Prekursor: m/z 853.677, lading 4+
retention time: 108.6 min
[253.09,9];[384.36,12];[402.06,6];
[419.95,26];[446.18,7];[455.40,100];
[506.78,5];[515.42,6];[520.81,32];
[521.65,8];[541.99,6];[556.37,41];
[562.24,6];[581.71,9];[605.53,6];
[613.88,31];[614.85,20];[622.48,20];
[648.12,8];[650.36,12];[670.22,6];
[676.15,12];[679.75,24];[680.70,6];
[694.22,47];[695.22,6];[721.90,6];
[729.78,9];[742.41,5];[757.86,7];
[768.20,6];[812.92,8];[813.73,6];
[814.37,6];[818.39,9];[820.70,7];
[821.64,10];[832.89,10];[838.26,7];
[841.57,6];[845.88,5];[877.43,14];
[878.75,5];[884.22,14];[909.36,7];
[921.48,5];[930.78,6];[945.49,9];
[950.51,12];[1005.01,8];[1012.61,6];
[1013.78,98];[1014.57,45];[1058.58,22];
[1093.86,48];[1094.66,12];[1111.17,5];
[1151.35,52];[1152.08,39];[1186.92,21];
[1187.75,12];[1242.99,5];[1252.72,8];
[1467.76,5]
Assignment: [+229.1629]-TALHDAAMADC[+57.0215]PSSIQLLC[+57.0215]DHGASVNAK[+229.1629], probability 0.99
Elemental formula: C137[13C]8H237N39[15N]2O47S3
Theoretical neutral mass: 3410.6787 Da
Matched intensity: 57%
Cleavages seen: 13 of 27
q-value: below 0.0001
Species: Homo sapiens
Measured neutral mass: 3410.679 Da
Order taken from the database: T1-A2, H4-A6, S14-I15, Q16-D20, H21-G22, A23-K28
Marked peaks:
  818.39 y6
  1012.61 y8
  506.78 y8^2
  821.64 y13^2
  921.48 y15^2
  1013.78 y17^2
  676.15 y17^3
  1093.86 y18^2
  729.78 y18^3
  1151.35 y19^2
  1186.92 y20^2
  402.06 b2
  515.42 b3
  419.95 b6^2
  909.36 b7
  455.40 b7^2
  520.81 b8^2
  556.37 b9^2
  613.88 b10^2
  694.22 b11^2
  742.41 b12^2
  384.36 b5^2 or b2-H2O
  1005.01 y17-NH3^2 or y17-H2O^2

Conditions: The specimen is from Homo sapiens. Digested with trypsin. Fragmentation: CID; instrument: Orbitrap Fusion. Fragment m/z values are accurate only to about 0.5.